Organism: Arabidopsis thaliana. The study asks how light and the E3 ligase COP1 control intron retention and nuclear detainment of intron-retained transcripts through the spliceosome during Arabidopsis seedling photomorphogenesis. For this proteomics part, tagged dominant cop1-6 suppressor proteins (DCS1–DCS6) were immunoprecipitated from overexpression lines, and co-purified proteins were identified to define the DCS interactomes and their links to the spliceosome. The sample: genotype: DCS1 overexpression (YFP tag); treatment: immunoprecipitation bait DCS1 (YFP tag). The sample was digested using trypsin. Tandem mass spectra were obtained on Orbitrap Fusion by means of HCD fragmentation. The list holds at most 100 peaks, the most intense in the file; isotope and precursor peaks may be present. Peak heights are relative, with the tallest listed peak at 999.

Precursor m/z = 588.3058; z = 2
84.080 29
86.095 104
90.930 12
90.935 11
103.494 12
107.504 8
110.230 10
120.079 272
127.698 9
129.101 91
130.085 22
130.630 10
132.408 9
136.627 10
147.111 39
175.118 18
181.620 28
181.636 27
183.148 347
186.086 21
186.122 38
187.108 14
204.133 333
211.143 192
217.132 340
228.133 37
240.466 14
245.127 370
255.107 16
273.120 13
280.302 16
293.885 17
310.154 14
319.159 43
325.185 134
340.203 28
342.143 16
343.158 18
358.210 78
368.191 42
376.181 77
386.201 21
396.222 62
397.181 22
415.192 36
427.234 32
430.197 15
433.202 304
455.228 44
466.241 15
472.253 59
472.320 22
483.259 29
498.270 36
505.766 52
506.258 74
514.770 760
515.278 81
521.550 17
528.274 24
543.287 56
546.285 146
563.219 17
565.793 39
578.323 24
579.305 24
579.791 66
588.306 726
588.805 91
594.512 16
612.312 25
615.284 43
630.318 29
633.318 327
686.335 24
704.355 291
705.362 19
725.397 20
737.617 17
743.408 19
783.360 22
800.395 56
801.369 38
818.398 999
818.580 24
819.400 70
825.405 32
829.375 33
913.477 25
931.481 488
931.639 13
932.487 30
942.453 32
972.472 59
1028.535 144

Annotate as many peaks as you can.
- y1 +K, 147.111
- y2 +G, 204.133
- y3 +D, 319.159
- y4 +G, 376.181
- y5 +G, 433.202
- y6 +I, 546.285
- y7 +S, 633.318
- y8 +A, 704.355
- y9 +N, 818.398
- y10 +I, 931.481
- y10^2+, 466.241
- y11 +P, 1028.535
- y11^2+, 514.770
- b2 +FP, 245.127
- b3 +I, 358.210
- b4 +N, 472.253
- b5 +A, 543.287
- b6 +S, 630.318
- b7 +I, 743.408
- b10 +GGD, 972.472
- y1-18, 129.101
- y1-17, 130.085
- y2-18, 186.122
- y2-17, 187.108
- y5-18, 415.192
- y6-18, 528.274
- y8-18, 686.335
- y9-18, 800.395
- y9-17, 801.369
- y10-18, 913.477
- y11-18^2+, 505.766
- y11-17^2+, 506.258
- b3-18, 340.203
- b4-17, 455.228
- b6-18, 612.312
- b7-18, 725.397
- a2, 217.132
- p-18^2+, 579.305
- p-17^2+, 579.791
- p^2+, 588.306
- int(PI-28), 183.148
- int(NA), 186.086
- int(PI), 211.143
- int(IN), 228.133
- int(NAS-18), 255.107
- int(NAS), 273.120
- int(PIN), 325.185
- int(IGGD), 343.158
- int(INAS), 386.201
- int(PINA), 396.222
- immonium K-17, 84.080
- immonium L/I, 86.095
- immonium F, 120.079
- p^2+ isotope, 588.805
- y8 isotope, 705.362
- y9 isotope, 819.400
- y10 isotope, 932.487

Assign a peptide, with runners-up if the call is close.
FPINASIGGDGK [high]

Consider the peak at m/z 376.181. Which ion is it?
Peak m/z 376.181 -> y4: the last 4 residues (GDGK), charge 1+.

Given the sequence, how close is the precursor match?
Compared with the calculated m/z (588.3064), the error amounts to -1.0 ppm.

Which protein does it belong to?
Large ribosomal subunit protein uL6z/uL6y (RPL9B, P49209), residues 102 to 113; number of other genes with the same peptide: 5.